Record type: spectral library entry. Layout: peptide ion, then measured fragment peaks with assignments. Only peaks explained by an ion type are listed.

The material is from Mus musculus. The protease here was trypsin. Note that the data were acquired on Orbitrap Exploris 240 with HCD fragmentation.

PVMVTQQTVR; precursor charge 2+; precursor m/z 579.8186
129.113 (79) immonium R
169.133 (932) a2
173.129 (83) internal-VT-CO
175.119 (349) y1
183.113 (98) internal-VT-H2O
197.128 (641) b2
201.123 (92) internal-VT
274.189 (60) y2
328.173 (237) b3
571.303 (68) parent-NH3(2+)
631.353 (128) y5
656.343 (81) b6
732.399 (410) y6
831.467 (376) y7
962.505 (999) y8
1061.582 (129) y9
1062.576 (153) y9 13C
Match confidence: 99%

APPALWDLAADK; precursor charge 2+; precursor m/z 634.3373
141.102 (999) a2
147.112 (245) y1
159.092 (93) immonium W
169.097 (586) b2
262.139 (70) y2
266.151 (122) b3
282.181 (81) internal-PAL
517.295 (99) y5
550.291 (152) y10(2+)
598.818 (643) y11(2+)
632.322 (112) y6
931.486 (162) y8
1002.531 (137) y9
1099.575 (856) y10
Match confidence: 99%

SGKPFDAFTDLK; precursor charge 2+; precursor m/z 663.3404
145.061 (25) b2
147.113 (178) y1
186.124 (310) internal-GK
201.123 (50) internal-DL-CO
229.118 (48) internal-DL
242.187 (34) y2-H2O
255.145 (46) b3-H2O
260.197 (225) y2
273.155 (115) b3
360.154 (80) internal-PFD
370.208 (41) b4
375.227 (31) y3
431.190 (83) internal-PFDA
476.273 (68) y4
517.278 (26) b5
578.265 (43) internal-PFDAF
591.311 (40) y10(2+)
623.337 (72) y5
632.308 (36) b6
694.378 (110) y6
703.341 (33) b7
809.402 (121) y7
850.409 (28) b8
956.472 (115) y8
1035.519 (65) y9-H2O
1053.523 (999) y9
1066.484 (112) b10
Match confidence: 99%